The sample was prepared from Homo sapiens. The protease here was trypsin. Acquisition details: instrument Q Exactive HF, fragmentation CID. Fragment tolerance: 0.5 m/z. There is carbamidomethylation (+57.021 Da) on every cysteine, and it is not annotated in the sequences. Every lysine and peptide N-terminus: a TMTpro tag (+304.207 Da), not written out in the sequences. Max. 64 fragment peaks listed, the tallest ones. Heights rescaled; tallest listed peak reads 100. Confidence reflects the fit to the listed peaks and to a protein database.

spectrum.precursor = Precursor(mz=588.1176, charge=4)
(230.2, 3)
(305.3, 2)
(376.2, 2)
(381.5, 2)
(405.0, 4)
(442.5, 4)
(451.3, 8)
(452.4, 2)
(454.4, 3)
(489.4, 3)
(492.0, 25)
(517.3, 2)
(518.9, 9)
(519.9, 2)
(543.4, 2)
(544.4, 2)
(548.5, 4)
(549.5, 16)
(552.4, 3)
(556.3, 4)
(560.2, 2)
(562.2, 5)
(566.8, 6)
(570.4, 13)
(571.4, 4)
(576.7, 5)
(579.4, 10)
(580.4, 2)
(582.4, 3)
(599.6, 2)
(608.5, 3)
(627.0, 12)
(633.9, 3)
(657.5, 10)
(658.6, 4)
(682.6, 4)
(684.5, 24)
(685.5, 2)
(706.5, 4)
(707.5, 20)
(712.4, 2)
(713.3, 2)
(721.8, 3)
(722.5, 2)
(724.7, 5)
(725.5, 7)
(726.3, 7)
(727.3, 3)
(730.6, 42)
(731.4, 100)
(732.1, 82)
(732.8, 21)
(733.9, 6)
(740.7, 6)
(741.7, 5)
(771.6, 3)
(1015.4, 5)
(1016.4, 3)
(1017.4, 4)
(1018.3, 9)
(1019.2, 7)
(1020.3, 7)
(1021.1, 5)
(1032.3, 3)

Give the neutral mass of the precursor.
Applying (m/z − 1.00728) × 4 yields 2348.441 Da.

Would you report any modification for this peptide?
No, there is none to report.

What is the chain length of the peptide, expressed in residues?
10 residues in total.

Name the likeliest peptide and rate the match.
AKVETDDVKK 99%

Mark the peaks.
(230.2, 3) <?>
(305.3, 2) <?>
(376.2, 2) <b1>
(381.5, 2) <?>
(405.0, 4) <?>
(442.5, 4) <?>
(451.3, 8) <y1>
(452.4, 2) <y1 13C>
(454.4, 3) <?>
(489.4, 3) <?>
(492.0, 25) <y3++>
(517.3, 2) <?>
(518.9, 9) <b4++>
(519.9, 2) <?>
(543.4, 2) <?>
(544.4, 2) <?>
(548.5, 4) <?>
(549.5, 16) <y4++>
(552.4, 3) <?>
(556.3, 4) <?>
(560.2, 2) <?>
(562.2, 5) <?>
(566.8, 6) <?>
(570.4, 13) <?>
(571.4, 4) <?>
(576.7, 5) <?>
(579.4, 10) <?>
(580.4, 2) <?>
(582.4, 3) <?>
(599.6, 2) <?>
(608.5, 3) <?>
(627.0, 12) <b6++>
(633.9, 3) <?>
(657.5, 10) <y6++>
(658.6, 4) <?>
(682.6, 4) <?>
(684.5, 24) <b7++>
(685.5, 2) <?>
(706.5, 4) <?>
(707.5, 20) <?>
(712.4, 2) <?>
(713.3, 2) <?>
(721.8, 3) <?>
(722.5, 2) <?>
(724.7, 5) <?>
(725.5, 7) <?>
(726.3, 7) <?>
(727.3, 3) <?>
(730.6, 42) <?>
(731.4, 100) <?>
(732.1, 82) <?>
(732.8, 21) <?>
(733.9, 6) <?>
(740.7, 6) <?>
(741.7, 5) <?>
(771.6, 3) <y8++>
(1015.4, 5) <?>
(1016.4, 3) <?>
(1017.4, 4) <?>
(1018.3, 9) <?>
(1019.2, 7) <?>
(1020.3, 7) <?>
(1021.1, 5) <?>
(1032.3, 3) <?>

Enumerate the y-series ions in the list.
y1, y3, y4, y6 and y8.

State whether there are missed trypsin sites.
Cleavage did not occur after K2 and K9; the total is 2.

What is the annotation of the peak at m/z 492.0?
m/z 492.0 represents y3++, namely the last 3 residues (VKK), charge 2+.

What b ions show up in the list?
b1, b4, b6 and b7.